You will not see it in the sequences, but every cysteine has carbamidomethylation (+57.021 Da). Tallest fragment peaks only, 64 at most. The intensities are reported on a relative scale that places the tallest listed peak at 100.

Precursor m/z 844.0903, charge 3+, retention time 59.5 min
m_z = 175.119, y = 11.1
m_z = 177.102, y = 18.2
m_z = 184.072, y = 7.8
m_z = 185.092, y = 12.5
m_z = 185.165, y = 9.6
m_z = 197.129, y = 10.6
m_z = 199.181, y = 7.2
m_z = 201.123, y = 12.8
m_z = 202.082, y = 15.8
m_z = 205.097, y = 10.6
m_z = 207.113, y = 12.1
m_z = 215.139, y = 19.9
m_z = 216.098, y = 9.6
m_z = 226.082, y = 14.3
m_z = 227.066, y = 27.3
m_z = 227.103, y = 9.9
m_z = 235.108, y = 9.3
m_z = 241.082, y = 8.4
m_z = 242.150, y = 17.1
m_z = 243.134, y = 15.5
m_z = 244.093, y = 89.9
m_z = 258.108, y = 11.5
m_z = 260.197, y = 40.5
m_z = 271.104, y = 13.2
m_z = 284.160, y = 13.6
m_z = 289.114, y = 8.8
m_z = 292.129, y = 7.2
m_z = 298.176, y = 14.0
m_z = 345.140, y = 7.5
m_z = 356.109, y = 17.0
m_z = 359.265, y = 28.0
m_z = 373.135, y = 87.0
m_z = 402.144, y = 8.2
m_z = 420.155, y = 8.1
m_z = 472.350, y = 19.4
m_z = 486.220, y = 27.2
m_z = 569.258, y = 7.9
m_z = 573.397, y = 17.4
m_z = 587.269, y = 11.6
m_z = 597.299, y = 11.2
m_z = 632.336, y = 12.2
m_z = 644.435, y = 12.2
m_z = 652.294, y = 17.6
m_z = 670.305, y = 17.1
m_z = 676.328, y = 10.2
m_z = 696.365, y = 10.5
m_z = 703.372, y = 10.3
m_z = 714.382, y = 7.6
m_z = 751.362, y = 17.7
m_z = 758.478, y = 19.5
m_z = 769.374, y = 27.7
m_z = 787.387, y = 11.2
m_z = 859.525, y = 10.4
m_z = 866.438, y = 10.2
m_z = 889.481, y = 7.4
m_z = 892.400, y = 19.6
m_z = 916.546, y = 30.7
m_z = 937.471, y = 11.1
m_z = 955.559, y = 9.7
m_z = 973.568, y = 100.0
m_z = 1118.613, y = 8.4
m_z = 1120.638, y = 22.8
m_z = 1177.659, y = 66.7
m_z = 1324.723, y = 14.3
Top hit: DQELTTVMSNSFGFGGTNATLVIK
Probability correct: 99%
Modifications: none | Molecular formula: C110H176N28O38S | Matched intensity: 78% | Backbone bonds with an ion: 17 of 23 | Precursor neutral mass: 2529.249 Da | Order taken from the database: D1-Q2, T6-V7, M8-S11, I23-K24
Explained peaks: internal FG-CO at 177.102, internal SN-H2O at 184.072, internal LT-H2O at 197.129, internal TV at 201.123, internal SN at 202.082, internal FG at 205.097, internal SF-CO at 207.113, internal LT at 215.139, a2 at 216.098, b2-H2O at 226.082, b2-NH3 at 227.066, internal SF at 235.108, internal EL at 243.134, b2 at 244.093, internal QE at 258.108, y2 at 260.197, internal SNS-H2O at 271.104, internal SNS at 289.114, internal SFG at 292.129, a3 at 345.140, b3-NH3 at 356.109, y3 at 359.265, b3 at 373.135, internal MSNS at 420.155, y4 at 472.350, b4 at 486.220, b5-H2O at 569.258, y5 at 573.397, b5 at 587.269, y6 at 644.435, b6-H2O at 670.305, y7 at 758.478, b7-H2O at 769.374, b7 at 787.387, y8 at 859.525, y9 at 916.546, y10-H2O at 955.559, y10 at 973.568, y11 at 1120.638, y12 at 1177.659, y13 at 1324.723

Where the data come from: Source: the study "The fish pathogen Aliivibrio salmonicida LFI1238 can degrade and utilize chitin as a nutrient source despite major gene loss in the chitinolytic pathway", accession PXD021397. In terms of species, the sample is from Aliivibrio salmonicida LFI1238. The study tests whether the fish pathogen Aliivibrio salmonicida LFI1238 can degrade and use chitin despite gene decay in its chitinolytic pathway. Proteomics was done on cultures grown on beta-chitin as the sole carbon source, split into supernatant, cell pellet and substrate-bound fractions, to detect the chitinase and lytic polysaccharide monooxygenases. Recorded for this sample: strain: LFI1238; medium: minimal medium with 1% beta-chitin as sole carbon source; time: mid-exponential phase. The enzyme used for digestion was trypsin. Instrument and fragmentation method: Q Exactive, HCD.